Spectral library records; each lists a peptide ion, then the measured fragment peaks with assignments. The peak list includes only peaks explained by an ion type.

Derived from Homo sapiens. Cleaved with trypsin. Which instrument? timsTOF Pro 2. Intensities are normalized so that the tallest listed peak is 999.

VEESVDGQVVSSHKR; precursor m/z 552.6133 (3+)
346.123/68 internal EES
384.224/77 internal GQVV
499.276/74 y(9)^2
527.296/103 y(4)
546.612/154 precursor-18^3
548.269/71 y(10)-17^2
614.345/552 y(5)
705.366/87 y(13)-18^2
770.382/389 y(14)-17^2
812.471/219 y(7)
940.526/81 y(8)
997.553/142 y(9)
1112.571/437 y(10)
1298.677/282 y(12)
1427.719/999 y(13)
1556.751/167 y(14)
1557.754/283 y(14) M+1
Posterior probability: 0.99